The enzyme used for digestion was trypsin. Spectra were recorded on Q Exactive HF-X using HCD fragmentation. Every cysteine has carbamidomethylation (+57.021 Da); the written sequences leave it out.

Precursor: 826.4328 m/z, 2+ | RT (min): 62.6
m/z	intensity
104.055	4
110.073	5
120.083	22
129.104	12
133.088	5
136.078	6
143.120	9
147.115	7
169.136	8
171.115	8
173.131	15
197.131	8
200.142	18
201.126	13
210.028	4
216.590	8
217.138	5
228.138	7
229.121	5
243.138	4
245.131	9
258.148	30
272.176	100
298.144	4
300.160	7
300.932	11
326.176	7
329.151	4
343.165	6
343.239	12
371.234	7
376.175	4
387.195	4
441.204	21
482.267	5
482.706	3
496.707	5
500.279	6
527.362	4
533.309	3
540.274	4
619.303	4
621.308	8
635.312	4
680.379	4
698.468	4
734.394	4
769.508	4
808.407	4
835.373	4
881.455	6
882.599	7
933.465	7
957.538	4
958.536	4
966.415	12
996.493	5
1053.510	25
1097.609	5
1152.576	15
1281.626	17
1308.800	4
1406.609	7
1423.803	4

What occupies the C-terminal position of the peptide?
Arginine (R)

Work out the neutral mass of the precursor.
Take the m/z, subtract 1.00728, multiply what remains by 2, and you get 1650.851 Da.

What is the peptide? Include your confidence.
SLGIEVGDFISFDPR (99%)

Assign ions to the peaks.
F immonium at 120.083, int. LG-CO at 143.120, int. LG at 171.115, a2 at 173.131, b2 at 201.126, int. EV at 229.121, int. IE at 243.138, b3 at 258.148, y2 at 272.176, int. GIE at 300.160, a4 at 343.239, b4 at 371.234, b5-H2O at 482.267, b5 at 500.279, y5 at 621.308, y6 at 734.394, y8 at 996.493, y9 at 1053.510, y10 at 1152.576, y11 at 1281.626

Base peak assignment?
It is y2 at m/z 272.176: the last 2 residues (PR), charge 1+.

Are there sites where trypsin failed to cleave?
No.

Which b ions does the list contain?
b2, b3, b4 and b5.

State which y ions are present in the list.
y2, y5, y6, y8, y9, y10 and y11.